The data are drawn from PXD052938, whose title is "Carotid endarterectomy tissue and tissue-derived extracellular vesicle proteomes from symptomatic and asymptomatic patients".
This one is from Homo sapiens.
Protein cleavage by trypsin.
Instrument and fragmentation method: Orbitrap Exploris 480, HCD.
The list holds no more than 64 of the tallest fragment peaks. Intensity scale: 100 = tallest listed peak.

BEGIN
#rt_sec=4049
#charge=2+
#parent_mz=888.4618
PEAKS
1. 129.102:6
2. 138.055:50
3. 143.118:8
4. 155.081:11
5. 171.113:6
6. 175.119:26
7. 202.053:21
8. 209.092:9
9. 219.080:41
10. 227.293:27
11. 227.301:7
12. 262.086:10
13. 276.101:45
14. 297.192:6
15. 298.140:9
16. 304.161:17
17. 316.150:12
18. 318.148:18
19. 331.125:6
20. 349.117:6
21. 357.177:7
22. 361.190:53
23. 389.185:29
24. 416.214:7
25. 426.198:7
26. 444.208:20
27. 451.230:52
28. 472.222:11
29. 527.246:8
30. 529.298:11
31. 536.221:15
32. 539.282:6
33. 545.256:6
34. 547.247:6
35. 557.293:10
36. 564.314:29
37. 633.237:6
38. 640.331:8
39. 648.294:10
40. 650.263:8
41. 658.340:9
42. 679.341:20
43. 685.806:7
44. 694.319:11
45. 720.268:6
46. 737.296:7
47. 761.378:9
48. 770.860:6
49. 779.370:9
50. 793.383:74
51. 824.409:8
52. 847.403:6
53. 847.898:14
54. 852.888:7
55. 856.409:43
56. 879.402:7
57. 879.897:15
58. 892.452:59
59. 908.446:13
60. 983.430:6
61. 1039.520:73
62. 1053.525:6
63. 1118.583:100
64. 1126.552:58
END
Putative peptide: LSDAGITPLFLTRQED
Confidence: secure, 99%
Next best: n/a
PTMs: none | Chemical formula: C78H126N20O27 | Theoretical neutral mass: 1774.9101 Da | Protein: Collagen alpha-3(VI) chain (COL6A3, P12111) | Position in protein: 2533-2548 | Species: Homo sapiens | Observed mass: 1774.909 Da
Ions assigned: 1118.583 -> y9, 444.208 -> b5, 908.446 -> y7, 316.150 -> b3, 529.298 -> a6, 557.293 -> b6, 648.294 -> y5, 761.378 -> y6, 658.340 -> b7, 298.140 -> b3-H2O, 640.331 -> b7-H2O, 426.198 -> b5-H2O, 416.214 -> a5, 539.282 -> b6-H2O, 547.247 -> y4